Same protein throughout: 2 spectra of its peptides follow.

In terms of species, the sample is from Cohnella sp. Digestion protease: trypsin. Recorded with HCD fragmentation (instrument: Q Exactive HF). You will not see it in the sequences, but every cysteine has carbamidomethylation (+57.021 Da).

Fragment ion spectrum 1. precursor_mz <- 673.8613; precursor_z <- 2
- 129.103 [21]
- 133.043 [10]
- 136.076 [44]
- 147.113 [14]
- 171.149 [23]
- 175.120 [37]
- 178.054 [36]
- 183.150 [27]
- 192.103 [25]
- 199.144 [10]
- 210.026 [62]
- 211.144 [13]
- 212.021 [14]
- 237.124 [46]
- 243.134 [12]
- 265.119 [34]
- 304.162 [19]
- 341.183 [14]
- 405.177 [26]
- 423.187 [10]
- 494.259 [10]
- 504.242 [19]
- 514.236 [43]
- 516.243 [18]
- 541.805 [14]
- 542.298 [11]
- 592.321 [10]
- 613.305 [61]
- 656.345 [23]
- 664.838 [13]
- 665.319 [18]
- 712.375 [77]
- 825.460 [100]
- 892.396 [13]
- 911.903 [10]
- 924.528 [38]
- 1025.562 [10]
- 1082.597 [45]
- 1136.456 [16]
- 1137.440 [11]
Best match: YTGTVIVVSHDR - 0.99
What each peak is: 136.08 is immonium Y | 171.15 is int. VV-CO | 175.12 is y1 | 199.14 is int. VV | 237.12 is a2 | 265.12 is b2 | 405.18 is b4-H2O | 423.19 is b4 | 504.24 is b5-H2O | 514.24 is y4 | 541.81 is y10^2 | 592.32 is y11^2 | 613.31 is y5 | 712.38 is y6 | 825.46 is y7 | 924.53 is y8 | 1025.56 is y9 | 1082.60 is y10

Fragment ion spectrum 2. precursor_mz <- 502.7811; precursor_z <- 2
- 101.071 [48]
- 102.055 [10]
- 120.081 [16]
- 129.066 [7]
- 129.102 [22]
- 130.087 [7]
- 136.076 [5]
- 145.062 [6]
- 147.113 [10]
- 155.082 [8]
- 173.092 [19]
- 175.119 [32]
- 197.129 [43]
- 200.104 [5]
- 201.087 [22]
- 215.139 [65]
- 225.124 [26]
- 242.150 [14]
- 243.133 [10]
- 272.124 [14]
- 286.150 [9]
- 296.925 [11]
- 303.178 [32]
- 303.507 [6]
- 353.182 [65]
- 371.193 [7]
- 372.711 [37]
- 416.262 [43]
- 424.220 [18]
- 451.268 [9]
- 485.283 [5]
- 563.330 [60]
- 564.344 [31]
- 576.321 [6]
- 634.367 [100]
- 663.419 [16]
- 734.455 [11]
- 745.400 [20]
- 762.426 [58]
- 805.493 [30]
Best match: ELQAFIQR - 0.99
What each peak is: 101.07 is immonium Q | 102.06 is a1 | 120.08 is immonium F | 175.12 is y1 | 200.10 is int. QA | 215.14 is a2 | 225.12 is b2-H2O | 242.15 is int. LQ | 243.13 is b2 | 286.15 is y2-NH3 | 303.18 is y2 | 353.18 is b3-H2O | 371.19 is b3 | 416.26 is y3 | 424.22 is b4-H2O | 563.33 is y4 | 634.37 is y5 | 745.40 is y6-NH3 | 762.43 is y6
Looks chimeric with: AEAAVLLYR, charge 2, m/z 503.29; its peaks: 201.09 is b2 | 272.12 is b3 | 451.27 is y3 | 663.42 is y5 | 734.46 is y6 | 805.49 is y7

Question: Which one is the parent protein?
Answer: ATP-binding cassette domain-containing protein (KB449_04080, A0ABT6TBA8, Cohnella hashimotonis).

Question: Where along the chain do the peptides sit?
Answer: YTGTVIVVSHDR (201-212), ELQAFIQR (264-271).

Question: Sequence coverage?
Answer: The sequence coverage is 20 of 539 residues, equal to 4%.